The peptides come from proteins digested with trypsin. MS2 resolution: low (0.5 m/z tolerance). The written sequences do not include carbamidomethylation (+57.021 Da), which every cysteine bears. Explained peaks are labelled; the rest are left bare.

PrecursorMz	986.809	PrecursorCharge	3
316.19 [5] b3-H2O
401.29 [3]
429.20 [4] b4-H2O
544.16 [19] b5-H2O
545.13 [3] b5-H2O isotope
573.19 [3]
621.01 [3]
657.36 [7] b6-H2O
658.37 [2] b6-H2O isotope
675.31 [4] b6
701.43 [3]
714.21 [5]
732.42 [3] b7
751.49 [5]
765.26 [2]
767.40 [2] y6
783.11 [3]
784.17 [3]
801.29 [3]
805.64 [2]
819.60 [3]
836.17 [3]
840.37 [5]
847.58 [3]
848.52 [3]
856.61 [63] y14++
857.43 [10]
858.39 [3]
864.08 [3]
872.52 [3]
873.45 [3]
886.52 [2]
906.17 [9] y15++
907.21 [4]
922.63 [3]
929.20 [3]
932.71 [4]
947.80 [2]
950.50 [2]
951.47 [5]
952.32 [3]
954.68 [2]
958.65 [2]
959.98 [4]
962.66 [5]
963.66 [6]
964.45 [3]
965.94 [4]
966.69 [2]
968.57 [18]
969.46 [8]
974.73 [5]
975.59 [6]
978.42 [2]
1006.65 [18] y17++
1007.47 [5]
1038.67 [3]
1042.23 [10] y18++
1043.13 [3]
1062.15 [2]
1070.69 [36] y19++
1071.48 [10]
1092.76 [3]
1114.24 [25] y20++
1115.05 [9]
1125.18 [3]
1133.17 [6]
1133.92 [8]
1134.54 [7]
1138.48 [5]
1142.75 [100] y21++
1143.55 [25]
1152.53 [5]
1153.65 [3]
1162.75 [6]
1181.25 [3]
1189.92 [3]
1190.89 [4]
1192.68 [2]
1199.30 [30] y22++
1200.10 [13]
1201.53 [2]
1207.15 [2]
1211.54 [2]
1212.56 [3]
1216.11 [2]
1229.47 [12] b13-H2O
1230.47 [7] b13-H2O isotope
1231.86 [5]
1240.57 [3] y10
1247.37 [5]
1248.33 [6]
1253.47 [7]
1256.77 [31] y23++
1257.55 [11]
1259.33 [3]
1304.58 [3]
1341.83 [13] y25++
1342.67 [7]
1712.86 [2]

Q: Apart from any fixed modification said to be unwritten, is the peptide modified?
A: Yes. Mods: oxidation on M2.

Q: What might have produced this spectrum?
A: EM[Oxidation]GLDLGSGASNVPINFTKDEINMYVK
ID confidence: 0.99
Other contenders: none in contention

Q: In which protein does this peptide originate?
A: glycerol-3-phosphate dehydrogenase (CGI_10005907, K1PW39), residues 398 to 424.

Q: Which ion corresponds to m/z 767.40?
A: m/z 767.40 corresponds to y6, i.e. the last 6 residues (INMYVK), charge 1+.